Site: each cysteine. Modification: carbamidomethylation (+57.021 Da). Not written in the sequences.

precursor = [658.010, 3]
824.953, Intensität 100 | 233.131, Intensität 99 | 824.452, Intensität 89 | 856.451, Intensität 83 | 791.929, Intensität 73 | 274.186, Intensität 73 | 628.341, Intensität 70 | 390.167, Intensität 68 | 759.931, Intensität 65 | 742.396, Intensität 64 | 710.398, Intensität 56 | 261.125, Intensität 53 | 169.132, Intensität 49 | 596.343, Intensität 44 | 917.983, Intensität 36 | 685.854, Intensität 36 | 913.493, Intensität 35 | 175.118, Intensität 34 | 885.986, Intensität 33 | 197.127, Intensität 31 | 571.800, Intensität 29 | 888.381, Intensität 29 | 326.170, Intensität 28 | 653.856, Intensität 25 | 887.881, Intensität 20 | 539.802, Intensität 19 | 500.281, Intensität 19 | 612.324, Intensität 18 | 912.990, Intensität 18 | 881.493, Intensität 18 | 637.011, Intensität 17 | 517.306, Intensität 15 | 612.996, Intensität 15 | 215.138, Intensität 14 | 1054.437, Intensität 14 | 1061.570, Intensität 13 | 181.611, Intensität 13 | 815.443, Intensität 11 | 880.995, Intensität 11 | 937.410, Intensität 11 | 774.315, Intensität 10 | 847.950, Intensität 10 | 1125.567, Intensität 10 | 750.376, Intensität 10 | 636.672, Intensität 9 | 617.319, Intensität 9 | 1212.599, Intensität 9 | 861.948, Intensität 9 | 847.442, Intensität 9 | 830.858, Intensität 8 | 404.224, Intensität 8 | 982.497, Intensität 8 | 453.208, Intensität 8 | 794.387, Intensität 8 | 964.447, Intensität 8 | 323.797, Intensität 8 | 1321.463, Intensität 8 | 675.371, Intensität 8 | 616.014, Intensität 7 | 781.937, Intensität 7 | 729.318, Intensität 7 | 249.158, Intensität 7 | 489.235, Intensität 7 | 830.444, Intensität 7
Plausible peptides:
1. M[Oxidation]LEVLDIPREM[Oxidation]LPEVR	firm
Modified residues: oxidation on M1 and oxidation on M11 | Calculated monoisotopic mass: 1971.0169 Da | Share of listed intensity explained: 75% | Bond coverage: 10 of 15 | Neutral mass: 1971.008 Da | Order not fixed by the main ion series: P8-L12, P13-E14
Marked peaks:
824.953, Intensität 100 = y14-CH4SO^2 iso1 | 233.131, Intensität 99 = a2 | 824.452, Intensität 89 = y14-CH4SO^2 | 856.451, Intensität 83 = y14^2 | 791.929, Intensität 73 = y13^2 | 274.186, Intensität 73 = y2 | 628.341, Intensität 70 = y10^2 | 390.167, Intensität 68 = b3 | 759.931, Intensität 65 = y13-CH4SO^2 | 742.396, Intensität 64 = y12^2 | 710.398, Intensität 56 = y12-CH4SO^2 | 261.125, Intensität 53 = b2 | 169.132, Intensität 49 = unassigned | 596.343, Intensität 44 = y10-CH4SO^2 | 917.983, Intensität 36 = unassigned | 685.854, Intensität 36 = y11^2 | 913.493, Intensität 35 = y15^2 iso1 | 175.118, Intensität 34 = y1 | 885.986, Intensität 33 = unassigned | 197.127, Intensität 31 = b2-CH4SO | 571.800, Intensität 29 = y9^2 | 888.381, Intensität 29 = unassigned | 326.170, Intensität 28 = b3-CH4SO | 653.856, Intensität 25 = y11-CH4SO^2 | 887.881, Intensität 20 = unassigned | 539.802, Intensität 19 = y9-CH4SO^2 | 500.281, Intensität 19 = y4 | 612.324, Intensität 18 = unassigned | 912.990, Intensität 18 = y15^2 | 881.493, Intensität 18 = y15-CH4SO^2 iso1 | 637.011, Intensität 17 = precursor-CH4SO^3 iso1 | 517.306, Intensität 15 = unassigned | 612.996, Intensität 15 = unassigned | 215.138, Intensität 14 = unassigned | 1054.437, Intensität 14 = unassigned | 1061.570, Intensität 13 = unassigned | 181.611, Intensität 13 = unassigned | 815.443, Intensität 11 = unassigned | 880.995, Intensität 11 = y15-CH4SO^2 | 937.410, Intensität 11 = unassigned | 774.315, Intensität 10 = unassigned | 847.950, Intensität 10 = y14-H2O^2 iso1 | 1125.567, Intensität 10 = y9-NH3 | 750.376, Intensität 10 = unassigned | 636.672, Intensität 9 = precursor-CH4SO^3 | 617.319, Intensität 9 = unassigned | 1212.599, Intensität 9 = unassigned | 861.948, Intensität 9 = unassigned | 847.442, Intensität 9 = y14-H2O^2 | 830.858, Intensität 8 = unassigned | 404.224, Intensität 8 = unassigned | 982.497, Intensität 8 = unassigned | 453.208, Intensität 8 = unassigned | 794.387, Intensität 8 = unassigned | 964.447, Intensität 8 = unassigned | 323.797, Intensität 8 = unassigned | 1321.463, Intensität 8 = unassigned | 675.371, Intensität 8 = unassigned | 616.014, Intensität 7 = unassigned | 781.937, Intensität 7 = unassigned | 729.318, Intensität 7 = unassigned | 249.158, Intensität 7 = unassigned | 489.235, Intensität 7 = b4 | 830.444, Intensität 7 = unassigned

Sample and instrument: Enzyme: trypsin. Instrument = Orbitrap Fusion Lumos; fragmentation = HCD.